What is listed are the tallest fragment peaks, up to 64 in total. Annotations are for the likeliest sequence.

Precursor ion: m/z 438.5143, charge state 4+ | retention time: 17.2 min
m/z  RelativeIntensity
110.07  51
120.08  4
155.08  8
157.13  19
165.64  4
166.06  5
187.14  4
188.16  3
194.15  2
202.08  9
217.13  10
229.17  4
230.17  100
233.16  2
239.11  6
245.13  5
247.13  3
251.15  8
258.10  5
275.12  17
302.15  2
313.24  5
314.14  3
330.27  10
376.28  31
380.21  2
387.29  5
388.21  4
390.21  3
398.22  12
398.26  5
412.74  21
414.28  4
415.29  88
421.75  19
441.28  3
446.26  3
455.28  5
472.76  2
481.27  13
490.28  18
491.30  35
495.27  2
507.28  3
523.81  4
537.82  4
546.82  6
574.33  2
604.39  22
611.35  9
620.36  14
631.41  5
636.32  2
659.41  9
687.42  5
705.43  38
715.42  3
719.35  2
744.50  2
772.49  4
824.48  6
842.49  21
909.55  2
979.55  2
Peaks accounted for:
  376.28 y1
  491.30 y2
  604.39 y3
  705.43 y4
  842.49 y5
  421.75 y5^2+
  979.55 y6
  490.28 y6^2+
  546.82 y7^2+
  620.36 y8^2+
  446.26 y9^3+
  415.29 b2
  659.41 b4
  772.49 b5
  909.55 b6
  455.28 b6^2+
  523.81 b7^2+
  574.33 b8^2+
  687.42 y4-H2O
  824.48 y5-H2O
  412.74 y5-H2O^2+
  481.27 y6-H2O^2+
  537.82 y7-H2O^2+
  611.35 y8-H2O^2+
  398.26 b2-NH3
  330.27 a1
  387.29 a2
  631.41 a4
  744.50 a5
  155.08 internal GP
  217.13 internal PF-CO
  239.11 internal HT
  245.13 internal PF
  247.13 internal HH-CO
  251.15 internal IH
  275.12 internal HH
  302.15 internal GPF
  388.21 internal IHH
  398.22 internal FIH
  495.27 internal PFIH
  110.07 immonium H
  120.08 immonium F
  230.17 tag ion
Possible identities:
- (+229.16)-KGPFIHHTLDK(+229.16), 0.50
- K(+229.16)GPFIHHTLDK(+229.16), 0.45
Protein match: Small ribosomal subunit protein uS19 (rpsS, A0A0N0IVC5)
Residues: 7-17

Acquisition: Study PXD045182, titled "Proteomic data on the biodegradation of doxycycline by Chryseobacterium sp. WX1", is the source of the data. The sample comes from Chryseobacterium sp. P567. Experimental condition: strain: WX1; material: cells; time: 24 h; medium: doxycycline degradation medium. Peptides were produced with trypsin as the protease. Setup: Orbitrap Exploris 480, HCD.